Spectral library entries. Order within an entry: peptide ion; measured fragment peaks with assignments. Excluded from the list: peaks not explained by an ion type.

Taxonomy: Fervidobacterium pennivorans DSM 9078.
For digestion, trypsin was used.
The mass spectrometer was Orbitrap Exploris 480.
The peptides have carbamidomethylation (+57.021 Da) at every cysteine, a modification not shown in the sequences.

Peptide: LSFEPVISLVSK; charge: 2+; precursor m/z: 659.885
120.081 100 immonium F
129.102 44 y1-18
130.086 7 y1-17
147.113 17 y1
169.134 12 int(PV-28)
173.128 24 a2
197.128 17 int(PV)
201.124 20 b2
207.113 8 int(SF-28)
234.145 7 y2
235.108 8 int(SF)
249.123 10 int(FE-28)
277.118 17 int(FE)
310.211 8 int(PVI)
330.182 34 b3-18
397.246 8 int(PVIS)
421.770 20 y8^2
510.326 8 int(PVISL)
533.327 14 y5
609.396 6 int(PVISLV)
646.413 15 y6
745.478 5 y7
842.533 71 y8
971.577 11 y9
1118.650 6 y10
1205.658 5 y11
Chance of being right: 99%

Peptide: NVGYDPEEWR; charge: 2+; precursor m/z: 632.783
136.076 22 immonium Y
159.091 3 immonium W
175.119 10 y1
186.123 100 a2
193.097 3 int(GY-28)
197.091 4 b2-17
214.118 34 b2
221.092 2 int(GY)
227.102 3 int(PE)
254.113 3 b3-17
271.140 8 b3
356.144 3 int(PEE)
358.672 4 y5^2
361.198 14 y2
445.170 3 int(EEW)
490.240 5 y3
699.308 4 y5-17
716.335 96 y5
831.360 12 y6
994.427 7 y7
1051.447 64 y8
Chance of being right: 99%

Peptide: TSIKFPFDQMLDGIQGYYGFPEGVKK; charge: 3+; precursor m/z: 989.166
120.080 14 immonium F
129.102 100 y1-18
136.075 28 immonium Y
147.112 9 y1
186.088 7 int(QG)
189.087 16 b2
242.186 12 int(IK)
245.129 7 int(FP)
275.208 19 y2
284.160 13 b3-18
286.140 10 int(LDG)
360.156 7 int(PFD)
383.192 10 int(PEGV)
430.267 10 b4
431.298 12 y4
488.214 10 int(PFDQ)
511.289 10 int(PEGVK)
532.775 10 b9^2
559.324 11 b5-18
577.334 37 b5
619.253 9 int(PFDQM)
657.393 72 y6
678.333 14 y12-17^2
732.340 8 b13-17^2
804.456 10 y7
861.482 39 y8
936.481 10 b8
971.480 9 b17^2
1024.547 41 y9
1064.541 22 b9
1187.598 18 y10
1195.087 14 y21^2
1195.578 35 b10
1244.628 57 y11
1268.622 8 y22^2
1354.692 7 y12-18
1355.669 28 y12-17
1372.697 31 y12
1480.719 11 b13
1481.728 12 b13 M+1
1542.798 17 y14
1657.841 12 y15
1658.857 14 y15 M+1
1770.926 8 y16
Chance of being right: 99%

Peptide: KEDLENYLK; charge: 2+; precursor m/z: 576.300
129.102 100 y1-18
130.086 28 y1-17
136.075 51 immonium Y
147.113 46 y1
215.139 4 int(LE-28)
240.135 14 b2-18
241.117 3 b2-17
242.187 5 y2-18
243.135 4 int(LE)
244.093 4 int(EN)
258.145 5 b2
260.196 17 y2
278.114 4 int(NY)
356.146 5 b3-17
358.160 4 int(EDL)
373.172 6 b3
407.153 3 int(ENY)
423.262 7 y3
472.203 4 int(DLEN)
486.255 3 b4
537.303 10 y4
567.787 19 prec-17^2
615.299 7 b5
666.344 10 y5
712.315 15 b6-17
729.341 19 b6
779.427 14 y6
864.410 5 a7
875.375 12 b7-17
892.400 22 b7
894.455 34 y7
977.495 3 a8
988.467 3 b8-17
1005.490 9 b8
1023.498 42 y8
Chance of being right: 99%

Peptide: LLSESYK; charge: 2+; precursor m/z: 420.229
129.102 49 y1-18
130.086 18 y1-17
136.075 21 immonium Y
147.113 30 y1
199.180 87 a2
227.175 16 b2
286.103 11 int(SES-18)
304.113 17 int(SES)
310.176 22 y2
397.208 34 y3
613.282 100 y5
726.367 40 y6
Chance of being right: 99%